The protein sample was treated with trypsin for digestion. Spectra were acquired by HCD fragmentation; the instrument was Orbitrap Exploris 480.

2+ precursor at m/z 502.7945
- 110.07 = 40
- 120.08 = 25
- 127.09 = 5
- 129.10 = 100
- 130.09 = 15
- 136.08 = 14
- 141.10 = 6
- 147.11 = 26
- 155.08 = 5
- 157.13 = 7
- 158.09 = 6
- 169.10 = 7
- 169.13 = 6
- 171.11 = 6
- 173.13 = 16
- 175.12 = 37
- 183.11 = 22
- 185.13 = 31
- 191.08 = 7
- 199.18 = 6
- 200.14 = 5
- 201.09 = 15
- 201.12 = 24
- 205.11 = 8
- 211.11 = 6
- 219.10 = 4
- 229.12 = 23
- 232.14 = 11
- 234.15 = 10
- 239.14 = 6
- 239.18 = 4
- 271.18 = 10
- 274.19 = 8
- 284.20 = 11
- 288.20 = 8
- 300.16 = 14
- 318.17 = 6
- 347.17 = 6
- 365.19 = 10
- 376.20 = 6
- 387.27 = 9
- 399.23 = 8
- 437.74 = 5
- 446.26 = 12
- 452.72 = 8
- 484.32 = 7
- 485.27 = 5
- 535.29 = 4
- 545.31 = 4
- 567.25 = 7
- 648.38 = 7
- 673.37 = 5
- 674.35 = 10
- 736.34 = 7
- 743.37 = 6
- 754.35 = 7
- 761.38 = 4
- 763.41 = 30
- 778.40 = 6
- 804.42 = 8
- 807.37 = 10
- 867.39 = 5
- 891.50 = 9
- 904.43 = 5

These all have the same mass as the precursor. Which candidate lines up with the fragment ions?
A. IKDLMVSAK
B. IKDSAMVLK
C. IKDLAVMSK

C, peptide IKDLAVMSK. Matched b and y ions by option: 6 for A, 5 for B and 8 for C.

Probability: 99%
Labelled peaks:
  129.10 y1-H2O
  763.41 y7
  147.11 y1
  130.09 y1-NH3
  446.26 y8++
  365.19 y3
  271.18 b5++
  234.15 y2
  891.50 y8
  648.38 y6
  437.74 y8-NH3++
  535.29 y5